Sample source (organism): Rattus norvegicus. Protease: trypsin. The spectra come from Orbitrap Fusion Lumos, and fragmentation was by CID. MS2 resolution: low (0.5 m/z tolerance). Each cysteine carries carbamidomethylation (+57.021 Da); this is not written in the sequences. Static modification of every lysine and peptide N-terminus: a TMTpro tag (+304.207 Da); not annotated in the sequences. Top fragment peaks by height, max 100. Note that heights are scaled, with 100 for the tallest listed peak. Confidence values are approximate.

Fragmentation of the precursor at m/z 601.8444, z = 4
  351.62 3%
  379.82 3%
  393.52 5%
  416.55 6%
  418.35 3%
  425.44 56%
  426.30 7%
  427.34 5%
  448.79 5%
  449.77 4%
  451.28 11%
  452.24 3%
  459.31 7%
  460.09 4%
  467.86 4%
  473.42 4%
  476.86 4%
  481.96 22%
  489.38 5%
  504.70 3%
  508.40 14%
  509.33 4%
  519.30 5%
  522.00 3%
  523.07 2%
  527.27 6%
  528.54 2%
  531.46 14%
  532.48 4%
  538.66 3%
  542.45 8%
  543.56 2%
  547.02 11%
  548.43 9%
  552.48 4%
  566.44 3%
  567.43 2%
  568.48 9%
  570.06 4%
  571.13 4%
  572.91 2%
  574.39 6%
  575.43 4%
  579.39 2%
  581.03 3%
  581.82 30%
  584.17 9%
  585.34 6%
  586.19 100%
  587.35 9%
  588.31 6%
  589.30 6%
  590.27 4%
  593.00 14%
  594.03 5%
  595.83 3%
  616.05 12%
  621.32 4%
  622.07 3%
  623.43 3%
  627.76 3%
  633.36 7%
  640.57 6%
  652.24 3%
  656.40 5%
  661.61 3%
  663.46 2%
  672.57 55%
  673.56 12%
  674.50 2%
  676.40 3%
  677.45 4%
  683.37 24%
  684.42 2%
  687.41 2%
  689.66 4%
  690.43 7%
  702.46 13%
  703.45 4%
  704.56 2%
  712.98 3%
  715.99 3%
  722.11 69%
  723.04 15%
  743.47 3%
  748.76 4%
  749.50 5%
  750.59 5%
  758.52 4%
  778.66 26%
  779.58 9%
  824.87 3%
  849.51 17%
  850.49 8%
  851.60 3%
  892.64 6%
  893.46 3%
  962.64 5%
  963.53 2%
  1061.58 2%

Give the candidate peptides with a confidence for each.
LLGNM[Oxidation]IVIM[Oxidation]MGHHLGK
Est. probability: 0.90
Alternative assignments: LLGNM[Oxidation]IVIMM[Oxidation]GHHLGK [0.10]
Localization is not certain.

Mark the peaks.
b1 (418.35), b5^2+ (425.44), y1 (451.28), y1 iso1 (452.24), y10^3+ or b6^2+ (481.96), y2 (508.40), y2 iso1 (509.33), b2 (531.46), b2 iso1 (532.48), y12^3+ (568.48), y8^2+ (616.05), y9^2+ (672.57), b4 (702.46), b4 iso1 (703.45), y10^2+ (722.11), y4 (758.52), y11^2+ (778.66), b5 (849.51), b5 iso1 (850.49), b6 (962.64), b6 iso1 (963.53), b7 (1061.58)

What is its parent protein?
Globin a1 (Hbb-b1, Q62669), residues 106 to 121; the same sequence is also encoded elsewhere (other genes: 3).

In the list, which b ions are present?
b1, b2, b4, b5, b6 and b7.

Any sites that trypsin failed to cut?
No, none.